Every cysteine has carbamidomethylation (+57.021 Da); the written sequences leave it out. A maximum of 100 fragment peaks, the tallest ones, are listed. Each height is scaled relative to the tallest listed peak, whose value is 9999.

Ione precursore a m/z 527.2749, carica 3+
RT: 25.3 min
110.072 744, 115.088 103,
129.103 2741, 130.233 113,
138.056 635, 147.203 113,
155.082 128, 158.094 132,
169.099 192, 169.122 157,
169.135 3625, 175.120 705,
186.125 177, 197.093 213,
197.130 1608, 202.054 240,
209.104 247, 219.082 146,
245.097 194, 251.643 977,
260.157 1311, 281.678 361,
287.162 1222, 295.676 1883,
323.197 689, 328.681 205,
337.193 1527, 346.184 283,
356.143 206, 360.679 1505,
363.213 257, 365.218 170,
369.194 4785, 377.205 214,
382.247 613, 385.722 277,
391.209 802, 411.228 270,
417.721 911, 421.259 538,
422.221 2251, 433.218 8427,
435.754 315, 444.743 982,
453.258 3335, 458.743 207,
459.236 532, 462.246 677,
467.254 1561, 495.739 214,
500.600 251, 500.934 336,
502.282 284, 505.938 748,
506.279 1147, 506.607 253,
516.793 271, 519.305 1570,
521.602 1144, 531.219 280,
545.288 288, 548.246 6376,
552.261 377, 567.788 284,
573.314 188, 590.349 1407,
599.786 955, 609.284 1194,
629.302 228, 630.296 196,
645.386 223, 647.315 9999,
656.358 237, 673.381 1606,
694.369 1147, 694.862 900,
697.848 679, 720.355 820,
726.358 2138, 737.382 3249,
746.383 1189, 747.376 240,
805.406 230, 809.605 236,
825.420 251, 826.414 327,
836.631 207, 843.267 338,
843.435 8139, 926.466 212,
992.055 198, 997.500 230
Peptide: KGPVHAM[Oxidation]PVVDSGNR (confidence 99%)
Share of listed intensity explained: 78%
Source protein: PDCD10 and GCKIII kinases-associated protein 1 (PGCKA1, Q8IY42)
Location: 258-272
Species: Homo sapiens
Neutral mass: 1578.803 Da
Peak identities: 110.072 imm(H) | 155.082 internal GP | 158.094 y1-NH3 | 169.099 b2-NH3 | 169.135 internal PV-CO | 175.120 y1 | 186.125 b2 | 197.130 internal PV | 209.104 internal HA | 219.082 internal AM[Oxidation] | 245.097 internal M[Oxidation]P | 251.643 b5-NH3++ | 260.157 b5++ | 287.162 b6-NH3++ | 295.676 b6++ | 346.184 y3 | 356.143 internal HAM[Oxidation] | 360.679 b7-NH3++ | 365.218 b4-NH3 | 369.194 b7++ | 382.247 b4 | 391.209 internal GPVH | 411.228 internal PVVD | 417.721 b8++ | 422.221 y8++ | 433.218 y4 | 458.743 b9-NH3++ | 467.254 b9++ | 495.739 y9++ | 502.282 b5-NH3 | 505.938 prec-CH4SO+++ | 516.793 b10++ | 519.305 b5 | 521.602 prec-NH3+++ | 531.219 y5-NH3 | 548.246 y5 | 552.261 internal PVHAM[Oxidation] | 567.788 y11-CH4SO++ | 573.314 b6-NH3 | 590.349 b6 | 599.786 y11++ | 629.302 y6-H2O | 647.315 y6 | 673.381 b7-CH4SO | 697.848 y13++ | 720.355 b7-NH3 | 726.358 y14++ | 737.382 b7 | 746.383 y7 | 825.420 y8-H2O | 826.414 y8-NH3 | 843.435 y8

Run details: Taxonomy: Homo sapiens. The fragmentation method was HCD.